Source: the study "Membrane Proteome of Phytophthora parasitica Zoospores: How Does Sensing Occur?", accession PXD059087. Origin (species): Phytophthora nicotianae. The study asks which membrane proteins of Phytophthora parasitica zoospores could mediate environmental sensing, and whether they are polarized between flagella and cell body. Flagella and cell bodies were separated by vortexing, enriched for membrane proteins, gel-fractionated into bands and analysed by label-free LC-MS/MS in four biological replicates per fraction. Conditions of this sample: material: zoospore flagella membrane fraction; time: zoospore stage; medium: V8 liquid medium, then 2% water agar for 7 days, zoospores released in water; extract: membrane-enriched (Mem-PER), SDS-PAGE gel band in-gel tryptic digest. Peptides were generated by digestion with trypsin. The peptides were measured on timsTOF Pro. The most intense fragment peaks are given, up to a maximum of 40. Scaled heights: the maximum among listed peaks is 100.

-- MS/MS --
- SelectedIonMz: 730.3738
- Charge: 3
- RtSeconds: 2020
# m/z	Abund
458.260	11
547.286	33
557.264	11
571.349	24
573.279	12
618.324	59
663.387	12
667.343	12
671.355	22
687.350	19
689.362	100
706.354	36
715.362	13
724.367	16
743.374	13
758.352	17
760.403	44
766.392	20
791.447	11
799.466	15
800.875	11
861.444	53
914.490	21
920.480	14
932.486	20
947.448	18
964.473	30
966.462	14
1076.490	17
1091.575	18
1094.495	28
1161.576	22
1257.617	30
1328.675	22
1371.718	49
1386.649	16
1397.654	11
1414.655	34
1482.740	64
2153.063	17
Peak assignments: 547.286 y6, 618.324 y7, 689.362 y8, 760.403 y9, 861.444 y10, 932.486 y11, 458.260 b5, 571.349 b6, 799.466 b8, 914.490 b9, 1257.617 b12, 1328.675 b13, 671.355 y8-H2O, 743.374 y9-NH3, 800.875 y17-H2O++, 964.473 y20-H2O++, 1482.740 b15-H2O, 724.367 parent-H2O+++
Call: VGSTLIDIDVDEATAAATQGGGK (good)
Mods: none
Mass error: +6.2 ppm
Share of listed intensity explained: 58%
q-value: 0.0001
Measured neutral mass: 2188.100 Da